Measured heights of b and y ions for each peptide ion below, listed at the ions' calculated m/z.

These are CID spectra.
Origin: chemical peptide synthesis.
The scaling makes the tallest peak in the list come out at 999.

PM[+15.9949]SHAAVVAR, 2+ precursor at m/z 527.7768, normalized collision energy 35
175.119	120	y1
245.095	250	b2
246.156	90	y2
258.169	20	y5^2+
293.687	20	y6^2+
332.127	110	b3
345.224	190	y3
355.668	40	b7^2+
362.217	150	y7^2+
405.202	60	b8^2+
405.733	240	y8^2+
440.721	70	b9^2+
444.293	240	y4
469.186	190	b4
479.250	699	y9^2+
515.330	340	y5
540.224	90	b5
586.367	420	y6
611.261	100	b6
710.329	130	b7
723.426	340	y7
809.397	100	b8
810.458	999	y8
880.435	130	b9
957.493	50	y9

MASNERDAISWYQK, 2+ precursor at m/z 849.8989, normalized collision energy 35
275.171	100	y2
402.669	20	b7^2+
404.160	30	b4
438.235	300	y3
505.751	20	y8^2+
533.202	30	b5
538.245	20	b10^2+
583.801	40	y9^2+
624.314	240	y4
631.285	40	b11^2+
648.323	20	y10^2+
689.304	80	b6
705.344	50	y11^2+
711.346	699	y5
712.817	300	b12^2+
748.860	220	y12^2+
776.846	50	b13^2+
784.379	100	y13^2+
804.331	519	b7
824.430	120	y6
875.368	180	b8
895.467	340	y7
988.452	999	b9
1010.494	80	y8
1075.484	400	b10
1166.595	120	y9
1261.563	619	b11
1295.638	40	y10
1409.681	10	y11
1424.626	559	b12
1496.713	10	y12
1552.685	220	b13

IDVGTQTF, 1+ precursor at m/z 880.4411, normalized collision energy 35
328.187	10	b3
395.193	120	y3
486.256	130	b5
496.240	50	y4
553.262	90	y5
614.314	719	b6
652.330	799	y6
715.362	999	b7
767.357	70	y7

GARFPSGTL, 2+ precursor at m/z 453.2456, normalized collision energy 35
132.102	40	y1
233.150	70	y2
285.167	50	b3
290.171	20	y3
377.203	10	y4
387.698	999	b8^2+
389.216	10	y7^2+
424.735	30	y8^2+
432.235	120	b4
474.256	90	y5
529.288	30	b5
616.320	100	b6
621.324	50	y6
673.342	110	b7
774.389	280	b8
777.425	30	y7

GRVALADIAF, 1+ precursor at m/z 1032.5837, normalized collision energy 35
384.235	20	b4
497.319	20	b5
568.357	50	b6
683.383	999	b7
796.468	60	b8
867.505	100	b9